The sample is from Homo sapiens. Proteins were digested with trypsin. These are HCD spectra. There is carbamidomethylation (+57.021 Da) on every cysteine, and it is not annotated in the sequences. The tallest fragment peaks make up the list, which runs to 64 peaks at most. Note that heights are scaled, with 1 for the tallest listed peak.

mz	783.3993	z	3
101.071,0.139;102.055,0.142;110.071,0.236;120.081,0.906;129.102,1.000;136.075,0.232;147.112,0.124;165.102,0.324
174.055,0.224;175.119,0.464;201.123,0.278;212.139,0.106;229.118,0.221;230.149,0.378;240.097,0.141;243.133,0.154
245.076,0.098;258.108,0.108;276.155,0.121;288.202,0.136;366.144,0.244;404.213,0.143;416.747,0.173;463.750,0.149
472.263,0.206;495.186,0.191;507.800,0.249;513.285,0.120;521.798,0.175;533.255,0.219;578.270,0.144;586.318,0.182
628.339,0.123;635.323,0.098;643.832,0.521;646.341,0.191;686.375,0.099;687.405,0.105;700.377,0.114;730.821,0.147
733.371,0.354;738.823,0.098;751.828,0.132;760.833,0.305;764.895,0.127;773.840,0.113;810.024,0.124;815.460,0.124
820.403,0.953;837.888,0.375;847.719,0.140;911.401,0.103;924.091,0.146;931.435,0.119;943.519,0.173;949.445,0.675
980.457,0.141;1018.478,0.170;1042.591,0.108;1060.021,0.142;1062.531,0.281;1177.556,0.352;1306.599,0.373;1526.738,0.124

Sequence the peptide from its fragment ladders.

The precursor ion at m/z 783.3993 carries charge 3+, so its neutral mass is 2347.176 Da.

y ladder, read from the C-terminal end, beginning with water plus a proton (19.018):
y1 147.112: +128.094 = K
y2 276.155: +129.043 = E
y3 404.213: +128.058 = Q
y4 533.255: +129.042 = E
y5 646.341: +113.086 = L/I
y6 733.371: +87.030 = S
y7 820.403: +87.032 = S
y8 949.445: +129.042 = E
y9 1062.531: +113.086 = L/I
y10 1177.556: +115.025 = D
y11 1306.599: +129.043 = E
From the last y ion to the whole peptide (MH+): 1041.58 = a stretch of undetermined residues

b-ion ladder, read starting at the N-terminus, from a single proton (1.007):
b2 230.149: +229.142 = tentatively K + T, order unknown
b(n) 687.405: +457.256 = a stretch of undetermined residues
b(n) 815.460: +128.055 = Q
b(n) 943.519: +128.059 = Q
b(n) 1042.591: +99.072 = V

The steps fix [gap 229.142][gap 457.256]QQVEDLESSLEQEK, where a mass stands for residues that they leave open. Leu and Ile weigh the same, so both are written L.

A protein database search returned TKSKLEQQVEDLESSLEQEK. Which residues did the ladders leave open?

229.142: TK, 229.143 by calculation
457.256: SKLE, 457.254 by calculation
Its calculated mass is 2347.175 Da, and the precursor gives 2347.176.

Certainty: confident, 99%
Labelled peaks:
101.071  immonium Q
102.055  immonium E
129.102  y(1)-H2O
147.112  y(1)
201.123  internal SL
212.139  b(2)-H2O
229.118  internal VE
230.149  b(2)
240.097  internal EQ-H2O
243.133  internal LE
245.076  internal ED
258.108  internal EQ
276.155  y(2)
404.213  y(3)
463.750  b(8)-NH3 2+
472.263  b(8) 2+
513.285  b(9)-NH3 2+
521.798  b(9) 2+
533.255  y(4)
586.318  b(10) 2+
635.323  b(11)-NH3 2+
643.832  b(11) 2+
646.341  y(5)
687.405  b(6)
700.377  b(12) 2+
733.371  y(6)
764.895  b(13) 2+
815.460  b(7)
820.403  y(7)
931.435  y(8)-H2O
943.519  b(8)
949.445  y(8)
1042.591  b(9)
1060.021  y(18) 2+
1062.531  y(9)
1177.556  y(10)
1306.599  y(11)